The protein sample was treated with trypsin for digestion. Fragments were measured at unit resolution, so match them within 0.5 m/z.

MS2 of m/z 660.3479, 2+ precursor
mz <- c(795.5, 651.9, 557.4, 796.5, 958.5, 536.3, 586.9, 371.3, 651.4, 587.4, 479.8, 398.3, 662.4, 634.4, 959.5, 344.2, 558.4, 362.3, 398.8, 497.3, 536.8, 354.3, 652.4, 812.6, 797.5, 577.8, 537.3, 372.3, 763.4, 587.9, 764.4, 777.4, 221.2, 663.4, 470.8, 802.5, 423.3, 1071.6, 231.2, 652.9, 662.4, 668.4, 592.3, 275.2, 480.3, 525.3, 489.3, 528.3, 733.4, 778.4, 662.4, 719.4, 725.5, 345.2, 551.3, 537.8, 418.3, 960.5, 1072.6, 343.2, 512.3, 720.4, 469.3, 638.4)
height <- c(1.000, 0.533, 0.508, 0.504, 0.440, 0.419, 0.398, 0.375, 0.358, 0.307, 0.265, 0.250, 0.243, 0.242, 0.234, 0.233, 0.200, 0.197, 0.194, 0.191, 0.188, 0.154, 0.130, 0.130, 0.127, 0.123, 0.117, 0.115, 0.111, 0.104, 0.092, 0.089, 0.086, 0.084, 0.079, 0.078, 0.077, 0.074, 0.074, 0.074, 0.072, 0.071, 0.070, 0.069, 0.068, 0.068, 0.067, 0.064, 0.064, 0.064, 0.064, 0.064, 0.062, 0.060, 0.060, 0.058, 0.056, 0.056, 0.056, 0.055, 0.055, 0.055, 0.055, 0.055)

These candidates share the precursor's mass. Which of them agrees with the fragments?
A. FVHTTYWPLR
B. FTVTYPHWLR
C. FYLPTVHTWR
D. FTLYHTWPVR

Which one? D, FTLYHTWPVR.

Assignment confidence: very strong, 99%
Identified fragments: 221.2 -> a2 | 231.2 -> b2-18 | 344.2 -> b3-18 | 354.3 -> y3-17 | 362.3 -> b3 | 371.3 -> y3 | 372.3 -> y3 iso1 | 398.3 -> y6^2 | 479.8 -> y7^2 | 497.3 -> a4 | 525.3 -> b4 | 536.3 -> y8^2 | 557.4 -> y4 | 558.4 -> y4 iso1 | 577.8 -> y9-18^2 | 586.9 -> y9^2 | 634.4 -> a5 | 651.4 -> p-18^2 | 662.4 -> b5 | 763.4 -> b6 | 777.4 -> y6-18 | 795.5 -> y6 | 796.5 -> y6 iso1 | 958.5 -> y7 | 959.5 -> y7 iso1 | 1071.6 -> y8 | 1072.6 -> y8 iso1